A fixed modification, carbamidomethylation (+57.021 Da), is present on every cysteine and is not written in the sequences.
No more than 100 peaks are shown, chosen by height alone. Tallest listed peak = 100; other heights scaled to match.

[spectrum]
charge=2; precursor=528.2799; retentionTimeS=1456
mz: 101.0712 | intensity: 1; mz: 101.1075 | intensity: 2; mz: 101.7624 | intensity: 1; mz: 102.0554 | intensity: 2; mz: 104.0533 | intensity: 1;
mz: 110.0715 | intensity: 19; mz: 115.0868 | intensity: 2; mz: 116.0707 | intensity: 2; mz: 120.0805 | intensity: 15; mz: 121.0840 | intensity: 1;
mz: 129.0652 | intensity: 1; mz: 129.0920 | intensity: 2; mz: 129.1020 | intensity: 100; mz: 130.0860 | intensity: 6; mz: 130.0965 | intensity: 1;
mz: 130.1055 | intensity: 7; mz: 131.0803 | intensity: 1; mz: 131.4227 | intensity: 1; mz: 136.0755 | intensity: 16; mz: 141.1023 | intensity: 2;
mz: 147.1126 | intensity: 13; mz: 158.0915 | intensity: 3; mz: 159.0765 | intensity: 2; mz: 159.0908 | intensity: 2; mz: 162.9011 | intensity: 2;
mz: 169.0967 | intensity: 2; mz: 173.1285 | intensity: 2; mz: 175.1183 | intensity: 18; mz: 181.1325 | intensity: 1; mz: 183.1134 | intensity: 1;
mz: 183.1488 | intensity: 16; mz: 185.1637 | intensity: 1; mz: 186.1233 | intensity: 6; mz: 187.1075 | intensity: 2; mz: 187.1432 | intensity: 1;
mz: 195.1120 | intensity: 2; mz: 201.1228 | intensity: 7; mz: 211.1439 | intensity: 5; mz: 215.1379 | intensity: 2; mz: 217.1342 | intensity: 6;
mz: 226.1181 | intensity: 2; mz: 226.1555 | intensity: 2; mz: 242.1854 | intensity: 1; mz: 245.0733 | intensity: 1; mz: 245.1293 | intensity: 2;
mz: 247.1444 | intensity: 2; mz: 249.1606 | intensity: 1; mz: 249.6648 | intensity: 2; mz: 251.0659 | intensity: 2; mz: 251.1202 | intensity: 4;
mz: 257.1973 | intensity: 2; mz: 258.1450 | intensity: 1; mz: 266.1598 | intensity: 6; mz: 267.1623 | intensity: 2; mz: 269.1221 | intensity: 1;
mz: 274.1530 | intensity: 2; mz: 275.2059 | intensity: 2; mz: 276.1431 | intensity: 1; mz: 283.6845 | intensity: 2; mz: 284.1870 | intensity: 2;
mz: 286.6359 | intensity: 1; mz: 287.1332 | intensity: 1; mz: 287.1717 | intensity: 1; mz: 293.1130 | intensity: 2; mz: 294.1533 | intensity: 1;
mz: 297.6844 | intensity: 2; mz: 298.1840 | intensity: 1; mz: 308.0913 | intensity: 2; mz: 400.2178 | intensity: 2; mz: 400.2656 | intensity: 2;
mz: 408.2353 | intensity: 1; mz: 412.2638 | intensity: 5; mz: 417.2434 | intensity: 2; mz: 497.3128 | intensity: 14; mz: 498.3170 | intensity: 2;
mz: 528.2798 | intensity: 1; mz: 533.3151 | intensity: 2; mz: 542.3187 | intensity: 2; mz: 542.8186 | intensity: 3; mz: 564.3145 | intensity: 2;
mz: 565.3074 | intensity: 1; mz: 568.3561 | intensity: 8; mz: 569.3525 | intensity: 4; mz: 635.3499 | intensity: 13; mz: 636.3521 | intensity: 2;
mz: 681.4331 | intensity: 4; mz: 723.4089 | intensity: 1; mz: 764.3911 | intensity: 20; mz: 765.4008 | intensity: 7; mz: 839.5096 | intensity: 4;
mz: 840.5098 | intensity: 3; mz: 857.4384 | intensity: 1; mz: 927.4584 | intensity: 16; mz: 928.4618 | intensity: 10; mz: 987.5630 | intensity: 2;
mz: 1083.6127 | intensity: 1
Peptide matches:
  KYEAFLQ(deam)R (0.99)
Mods: deamidation on Q7
Error: +0.5 ppm
Bonds covered: 6 of 7
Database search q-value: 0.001
Protein match: Unconventional myosin-Ic (MYO1C, O00159)
Location: 667-674
Precursor neutral mass: 1054.545 Da
Order not fixed by the main ion series: L6-Q7
Matched peaks:
101.1075 → a1
102.0554 → imm. E
120.0805 → imm. F
121.0840 → imm. F isotope
136.0755 → imm. Y
158.0915 → y1-NH3
175.1183 → y1
274.1530 → b2-H2O
287.1332 → y2-NH3
400.2178 → y3-NH3
417.2434 → y3
528.2798 → parent^2+
564.3145 → y4
635.3499 → y5
636.3521 → y5 isotope
764.3911 → y6
765.4008 → y6 isotope
927.4584 → y7
928.4618 → y7 isotope

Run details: Source organism: Homo sapiens. The proteins had been digested by trypsin. Acquisition: HCD on Q Exactive.